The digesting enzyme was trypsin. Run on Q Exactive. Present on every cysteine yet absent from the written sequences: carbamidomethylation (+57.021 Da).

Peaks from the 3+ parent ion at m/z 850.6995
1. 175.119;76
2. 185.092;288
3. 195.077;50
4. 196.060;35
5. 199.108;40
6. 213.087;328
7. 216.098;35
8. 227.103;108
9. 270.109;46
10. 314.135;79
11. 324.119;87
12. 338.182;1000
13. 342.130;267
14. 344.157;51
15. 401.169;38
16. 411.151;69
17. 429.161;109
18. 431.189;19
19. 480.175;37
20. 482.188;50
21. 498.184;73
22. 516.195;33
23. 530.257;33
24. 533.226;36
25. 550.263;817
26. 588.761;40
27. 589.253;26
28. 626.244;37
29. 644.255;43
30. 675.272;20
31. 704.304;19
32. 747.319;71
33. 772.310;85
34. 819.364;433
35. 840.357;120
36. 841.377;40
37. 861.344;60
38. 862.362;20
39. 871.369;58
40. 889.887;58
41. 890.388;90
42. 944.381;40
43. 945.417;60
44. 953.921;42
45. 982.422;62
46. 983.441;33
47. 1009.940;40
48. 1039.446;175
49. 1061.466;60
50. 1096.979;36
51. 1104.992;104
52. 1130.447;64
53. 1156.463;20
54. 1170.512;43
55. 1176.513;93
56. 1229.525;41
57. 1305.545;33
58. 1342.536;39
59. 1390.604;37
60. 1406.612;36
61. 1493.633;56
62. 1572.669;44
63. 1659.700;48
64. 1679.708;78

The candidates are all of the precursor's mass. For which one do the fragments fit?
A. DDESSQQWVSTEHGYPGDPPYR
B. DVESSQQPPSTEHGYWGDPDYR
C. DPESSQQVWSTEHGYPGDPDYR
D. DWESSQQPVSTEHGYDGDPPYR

It is C, DPESSQQVWSTEHGYPGDPDYR.

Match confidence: 99%
Interpreted peaks: 175.119 -> y_1 | 338.182 -> y_2 | 550.263 -> y_4 | 819.364 -> y_7 | 982.422 -> y_8 | 1039.446 -> y_9 | 1176.513 -> y_10 | 588.761 -> y_10²⁺ | 1305.545 -> y_11 | 1406.612 -> y_12 | 1493.633 -> y_13 | 747.319 -> y_13²⁺ | 1679.708 -> y_14 | 840.357 -> y_14²⁺ | 889.887 -> y_15²⁺ | 953.921 -> y_16²⁺ | 1061.466 -> y_18²⁺ | 1104.992 -> y_19²⁺ | 213.087 -> b_2 | 342.130 -> b_3 | 429.161 -> b_4 | 516.195 -> b_5 | 644.255 -> b_6 | 772.310 -> b_7 | 704.304 -> y_6-H2O | 945.417 -> y_16-NH3²⁺ | 195.077 -> b_2-H2O | 324.119 -> b_3-H2O | 411.151 -> b_4-H2O | 498.184 -> b_5-H2O | 626.244 -> b_6-H2O | 185.092 -> a_2 | 314.135 -> a_3 | 401.169 -> a_4 | 199.108 -> int(PE-CO) | 216.098 -> int(SQ) | 227.103 -> int(PE) | 270.109 -> int(PGD) | 344.157 -> int(SQQ) | 431.189 -> int(SSQQ) | 482.188 -> int(PGDPD) | 890.388 -> y_15²⁺ isotope